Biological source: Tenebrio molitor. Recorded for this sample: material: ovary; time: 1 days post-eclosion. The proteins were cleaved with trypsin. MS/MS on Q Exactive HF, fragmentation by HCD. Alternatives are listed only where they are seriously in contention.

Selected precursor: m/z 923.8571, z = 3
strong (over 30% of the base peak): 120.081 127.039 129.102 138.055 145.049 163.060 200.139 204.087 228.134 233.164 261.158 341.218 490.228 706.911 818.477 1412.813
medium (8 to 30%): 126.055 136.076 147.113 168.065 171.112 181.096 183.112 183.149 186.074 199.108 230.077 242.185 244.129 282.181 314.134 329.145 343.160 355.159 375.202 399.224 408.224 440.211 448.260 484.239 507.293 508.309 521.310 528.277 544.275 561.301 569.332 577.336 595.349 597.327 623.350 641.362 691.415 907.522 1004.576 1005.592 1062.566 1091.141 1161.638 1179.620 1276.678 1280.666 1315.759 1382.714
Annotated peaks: 120.08 is immonium F | 129.10 is y1-H2O | 147.11 is y1 | 233.16 is a2 | 244.13 is y2-NH3 | 261.16 is b2 | 329.15 is int(NDV) | 343.16 is int(LND) | 375.20 is b3 | 399.22 is int(PLTS) | 408.22 is y3 | 490.23 is b4 | 507.29 is y4 | 595.35 is int(PPLTSV) | 706.91 is y13²⁺ | 818.48 is y7 | 1004.58 is y9 | 1091.14 is y21²⁺ | 1315.76 is y12 | 1412.81 is y13
Candidates:
* FLNDVGVQTAALKPPLTSVPTIVFNK [0.90]
Precursor mass error: +0.7 ppm; Protein's organism: Tenebrio molitor